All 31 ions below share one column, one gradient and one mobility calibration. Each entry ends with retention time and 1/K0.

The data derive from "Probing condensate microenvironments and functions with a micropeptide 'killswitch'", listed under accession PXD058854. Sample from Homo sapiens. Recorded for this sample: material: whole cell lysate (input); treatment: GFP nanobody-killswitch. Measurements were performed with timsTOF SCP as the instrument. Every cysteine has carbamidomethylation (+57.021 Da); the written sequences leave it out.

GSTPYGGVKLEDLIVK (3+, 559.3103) RT 41.6 min; 1/K0 = 0.793
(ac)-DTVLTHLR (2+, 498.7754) RT 23.0 min; 1/K0 = 0.860
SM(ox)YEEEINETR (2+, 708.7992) RT 18.0 min; 1/K0 = 0.960
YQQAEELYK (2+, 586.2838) RT 19.0 min; 1/K0 = 0.917
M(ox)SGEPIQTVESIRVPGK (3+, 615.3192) RT 34.3 min; 1/K0 = 0.909
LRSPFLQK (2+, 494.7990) RT 23.8 min; 1/K0 = 0.856
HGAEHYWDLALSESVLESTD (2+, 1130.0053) RT 47.5 min; 1/K0 = 1.232
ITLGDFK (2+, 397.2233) RT 32.1 min; 1/K0 = 0.721
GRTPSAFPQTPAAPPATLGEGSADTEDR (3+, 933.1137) RT 32.9 min; 1/K0 = 1.008
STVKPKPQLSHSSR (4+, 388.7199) RT 10.9 min; 1/K0 = 0.771
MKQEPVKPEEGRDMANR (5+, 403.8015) RT 12.7 min; 1/K0 = 0.765
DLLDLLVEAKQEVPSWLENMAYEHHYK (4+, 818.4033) RT 63.0 min; 1/K0 = 1.011
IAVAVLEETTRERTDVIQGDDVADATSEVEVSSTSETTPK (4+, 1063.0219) RT 42.0 min; 1/K0 = 1.221
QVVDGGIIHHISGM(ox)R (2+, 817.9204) RT 33.2 min; 1/K0 = 1.069
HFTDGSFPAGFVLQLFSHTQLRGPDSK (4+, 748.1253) RT 60.6 min; 1/K0 = 0.993
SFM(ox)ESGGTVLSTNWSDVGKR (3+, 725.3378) RT 40.7 min; 1/K0 = 0.956
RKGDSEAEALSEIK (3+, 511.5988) RT 20.0 min; 1/K0 = 0.797
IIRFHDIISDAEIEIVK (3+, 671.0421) RT 49.0 min; 1/K0 = 0.906
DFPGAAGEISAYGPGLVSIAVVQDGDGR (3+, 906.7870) RT 55.7 min; 1/K0 = 1.145
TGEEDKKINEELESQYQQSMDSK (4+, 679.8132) RT 28.4 min; 1/K0 = 0.934
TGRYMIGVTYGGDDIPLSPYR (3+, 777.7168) RT 42.8 min; 1/K0 = 0.936
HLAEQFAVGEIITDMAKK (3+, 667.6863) RT 46.3 min; 1/K0 = 0.967
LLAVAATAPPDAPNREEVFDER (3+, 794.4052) RT 36.8 min; 1/K0 = 0.959
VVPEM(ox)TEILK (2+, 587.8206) RT 40.1 min; 1/K0 = 0.920
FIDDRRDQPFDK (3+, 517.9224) RT 19.9 min; 1/K0 = 0.760
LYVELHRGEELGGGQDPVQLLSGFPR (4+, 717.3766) RT 48.0 min; 1/K0 = 0.949
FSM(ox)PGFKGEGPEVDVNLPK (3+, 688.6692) RT 43.5 min; 1/K0 = 0.898
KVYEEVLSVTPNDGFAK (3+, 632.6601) RT 35.8 min; 1/K0 = 0.914
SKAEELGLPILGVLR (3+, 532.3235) RT 53.2 min; 1/K0 = 0.840
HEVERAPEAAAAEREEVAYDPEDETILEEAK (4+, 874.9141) RT 33.3 min; 1/K0 = 1.089
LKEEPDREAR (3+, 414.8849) RT 10.8 min; 1/K0 = 0.778